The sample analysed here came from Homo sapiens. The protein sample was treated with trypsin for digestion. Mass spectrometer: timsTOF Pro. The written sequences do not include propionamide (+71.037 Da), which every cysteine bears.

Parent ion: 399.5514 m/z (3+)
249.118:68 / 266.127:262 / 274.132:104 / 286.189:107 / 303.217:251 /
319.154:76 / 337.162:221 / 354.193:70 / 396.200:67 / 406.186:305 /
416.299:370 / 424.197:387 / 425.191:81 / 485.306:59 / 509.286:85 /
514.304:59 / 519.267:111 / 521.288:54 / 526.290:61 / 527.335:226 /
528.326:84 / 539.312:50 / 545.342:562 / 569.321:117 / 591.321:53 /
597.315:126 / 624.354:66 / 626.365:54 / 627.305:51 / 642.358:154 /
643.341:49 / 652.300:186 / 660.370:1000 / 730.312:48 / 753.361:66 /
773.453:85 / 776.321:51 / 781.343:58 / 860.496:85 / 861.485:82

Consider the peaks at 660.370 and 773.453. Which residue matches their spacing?
The match is leucine or isoleucine (L/I): gap 113.083, residue mass 113.084.

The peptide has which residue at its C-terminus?
R (arginine).

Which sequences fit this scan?
HQASIS[Formyl]ELKR
Match confidence: 0.90

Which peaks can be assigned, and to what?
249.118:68 ? / 266.127:262 b2 / 274.132:104 ? / 286.189:107 y2-NH3 / 303.217:251 y2 /
319.154:76 b3-H2O / 337.162:221 b3 / 354.193:70 ? / 396.200:67 a4 / 406.186:305 b4-H2O /
416.299:370 y3 / 424.197:387 b4 / 425.191:81 ? / 485.306:59 ? / 509.286:85 ? /
514.304:59 ? / 519.267:111 b5-H2O / 521.288:54 y9-H2O++ / 526.290:61 ? / 527.335:226 y4-H2O /
528.326:84 ? / 539.312:50 ? / 545.342:562 y4 / 569.321:117 ? / 591.321:53 ? /
597.315:126 ? / 624.354:66 ? / 626.365:54 ? / 627.305:51 ? / 642.358:154 y5-H2O /
643.341:49 y5-NH3 / 652.300:186 b6 / 660.370:1000 y5 / 730.312:48 ? / 753.361:66 ? /
773.453:85 y6 / 776.321:51 ? / 781.343:58 b7 / 860.496:85 y7 / 861.485:82 ?

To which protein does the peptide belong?
Band 4.1-like protein 2 (EPB41L2, O43491), residues 644 to 653.